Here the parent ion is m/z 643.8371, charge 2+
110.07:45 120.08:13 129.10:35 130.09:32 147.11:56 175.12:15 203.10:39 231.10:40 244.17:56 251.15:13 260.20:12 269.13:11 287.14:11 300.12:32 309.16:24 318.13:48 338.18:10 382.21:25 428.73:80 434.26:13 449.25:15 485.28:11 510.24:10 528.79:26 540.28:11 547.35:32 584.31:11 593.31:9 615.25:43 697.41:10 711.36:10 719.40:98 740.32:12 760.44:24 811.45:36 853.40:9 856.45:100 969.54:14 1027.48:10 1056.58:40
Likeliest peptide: TESLHGDISSLK (confident, 99%)
Molecular formula: C54H91N15O21
Calculated monoisotopic mass: 1285.6514 Da
Precursor mass error: +6.4 ppm
Matched intensity: 72%
Species: Homo sapiens
Precursor neutral mass: 1285.660 Da
Fragment assignments:
* 110.07 = immonium H
* 129.10 = y1-H2O
* 130.09 = y1-NH3
* 147.11 = y1
* 203.10 = a2
* 231.10 = b2
* 251.15 = int. LH
* 260.20 = y2
* 300.12 = b3-H2O
* 318.13 = b3
* 338.18 = int. SLH
* 428.73 = y8++
* 434.26 = y4
* 485.28 = y9++
* 528.79 = y10++
* 547.35 = y5
* 593.31 = y11++
* 719.40 = y7
* 740.32 = b7
* 853.40 = b8
* 856.45 = y8
* 969.54 = y9
* 1027.48 = b10
* 1056.58 = y10

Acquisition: Sample species: Homo sapiens. Precursor fragmentation: HCD.